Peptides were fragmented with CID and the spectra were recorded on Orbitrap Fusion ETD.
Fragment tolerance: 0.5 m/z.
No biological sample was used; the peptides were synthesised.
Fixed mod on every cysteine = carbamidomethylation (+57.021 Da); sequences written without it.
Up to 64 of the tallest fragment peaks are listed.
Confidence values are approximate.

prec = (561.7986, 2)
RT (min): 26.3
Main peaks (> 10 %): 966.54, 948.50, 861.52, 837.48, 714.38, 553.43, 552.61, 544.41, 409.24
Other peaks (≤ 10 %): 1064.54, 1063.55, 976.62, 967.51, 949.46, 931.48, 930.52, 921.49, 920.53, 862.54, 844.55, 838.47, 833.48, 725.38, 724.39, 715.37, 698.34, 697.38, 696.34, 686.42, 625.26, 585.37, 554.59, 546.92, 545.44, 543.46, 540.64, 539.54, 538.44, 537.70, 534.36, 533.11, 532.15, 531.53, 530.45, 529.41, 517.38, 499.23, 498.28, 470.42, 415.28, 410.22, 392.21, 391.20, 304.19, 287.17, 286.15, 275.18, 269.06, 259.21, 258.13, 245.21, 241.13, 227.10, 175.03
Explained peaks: 175.03 -> y(1), 409.24 -> y(3), 625.26 -> y(5), 724.39 -> y(6), 837.48 -> y(7), 966.54 -> y(8), 286.15 -> b(2), 498.28 -> b(4), 585.37 -> b(5), 714.38 -> b(6), 861.52 -> b(7), 948.50 -> b(8), 245.21 -> y(2)-NH3, 391.20 -> y(3)-H2O, 392.21 -> y(3)-NH3, 269.06 -> b(2)-NH3, 696.34 -> b(6)-H2O, 697.38 -> b(6)-NH3, 930.52 -> b(8)-H2O, 258.13 -> a(2), 686.42 -> a(6), 833.48 -> a(7), 920.53 -> a(8), 552.61 -> parent-H2O^2, 410.22 -> y(3) M+1, 499.23 -> b(4) M+1, 698.34 -> b(6)-NH3 M+1, 715.37 -> b(6) M+1, 725.38 -> y(6) M+1, 838.47 -> y(7) M+1, 862.54 -> b(7) M+1, 967.51 -> y(8) M+1
Best candidate: RELVSEFSR
Confidence: 0.99
Monoisotopic mass: 1121.5829 Da; Mass error: -0.2 ppm; Matched intensity: 53%; Precursor neutral mass: 1121.583 Da